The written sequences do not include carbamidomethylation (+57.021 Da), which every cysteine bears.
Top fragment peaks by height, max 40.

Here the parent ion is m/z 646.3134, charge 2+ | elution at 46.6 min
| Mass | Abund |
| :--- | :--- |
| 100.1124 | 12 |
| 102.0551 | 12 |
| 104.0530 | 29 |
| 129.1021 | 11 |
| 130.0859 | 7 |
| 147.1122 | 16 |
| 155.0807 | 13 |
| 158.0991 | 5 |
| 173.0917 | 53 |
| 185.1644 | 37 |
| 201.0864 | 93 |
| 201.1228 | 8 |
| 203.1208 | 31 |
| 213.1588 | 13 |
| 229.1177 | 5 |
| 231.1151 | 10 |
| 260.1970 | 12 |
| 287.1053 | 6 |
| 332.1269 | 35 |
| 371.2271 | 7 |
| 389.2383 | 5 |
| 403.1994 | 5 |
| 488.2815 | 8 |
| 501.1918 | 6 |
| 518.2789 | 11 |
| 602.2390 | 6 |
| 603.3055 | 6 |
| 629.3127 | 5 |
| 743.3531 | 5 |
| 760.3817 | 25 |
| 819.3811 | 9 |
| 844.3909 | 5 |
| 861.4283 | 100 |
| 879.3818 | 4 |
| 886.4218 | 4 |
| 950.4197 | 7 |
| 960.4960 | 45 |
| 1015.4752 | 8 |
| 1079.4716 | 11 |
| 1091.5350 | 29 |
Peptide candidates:
1. AEMVTNQEELK	0.99
Mods: none; Elemental formula: C53H90N14O21S; Theoretical neutral mass: 1290.6126 Da; Matched intensity: 77%; Cleavages seen: 8 of 10; Protein's organism: Homo sapiens
Matched peaks:
102.0551  E immonium
104.0530  M immonium
129.1021  y1-H2O
130.0859  y1-NH3
147.1122  y1
173.0917  a2
201.0864  b2
201.1228  int(VT)
203.1208  int(MV-CO)
231.1151  int(MV)
260.1970  y2
332.1269  b3
371.2271  y3-H2O
389.2383  y3
501.1918  int(NQEE)
518.2789  y4
629.3127  y5-NH3
743.3531  y6-NH3
760.3817  y6
861.4283  y7
960.4960  y8
1091.5350  y9

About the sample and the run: Derived from Homo sapiens. Sample conditions: material: ejaculated spermatozoa. Protein cleavage by trypsin. The peptide ions were fragmented by HCD.